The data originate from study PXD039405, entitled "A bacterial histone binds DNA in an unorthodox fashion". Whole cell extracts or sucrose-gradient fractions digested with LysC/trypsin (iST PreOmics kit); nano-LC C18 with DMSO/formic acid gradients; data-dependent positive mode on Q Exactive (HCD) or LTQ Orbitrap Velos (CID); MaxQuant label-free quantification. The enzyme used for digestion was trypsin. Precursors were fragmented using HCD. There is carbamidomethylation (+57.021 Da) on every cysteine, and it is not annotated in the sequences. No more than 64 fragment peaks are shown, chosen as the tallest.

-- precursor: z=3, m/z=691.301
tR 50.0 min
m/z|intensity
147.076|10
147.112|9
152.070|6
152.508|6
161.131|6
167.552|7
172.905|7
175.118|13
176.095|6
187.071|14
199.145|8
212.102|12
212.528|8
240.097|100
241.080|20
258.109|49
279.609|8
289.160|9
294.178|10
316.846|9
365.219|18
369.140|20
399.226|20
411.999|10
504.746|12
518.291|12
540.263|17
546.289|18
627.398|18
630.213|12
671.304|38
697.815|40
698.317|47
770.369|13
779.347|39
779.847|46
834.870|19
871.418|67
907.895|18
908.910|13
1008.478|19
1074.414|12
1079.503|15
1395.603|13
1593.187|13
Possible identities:
1. EQEQYGEEAHTVMNHNR 99%
Molecular formula: C84H126N28O32S | Theoretical neutral mass: 2070.8814 Da | Share of listed intensity explained: 68% | Order taken from the database: E1-Q2, E3-Q4, G6-A9, N14-H15
Identified fragments:
175.118  y1
187.071  internal GE
240.097  b2-H2O
241.080  b2-NH3
258.109  b2
289.160  y2
369.140  b3-H2O
504.746  y8 2+
540.263  y4
671.304  y5
697.815  y12 2+
698.317  y12 2+ isotope
770.369  y6
779.347  y13 2+
779.847  y13 2+ isotope
834.870  y14-NH3 2+
871.418  y7
907.895  y15 2+
1008.478  y8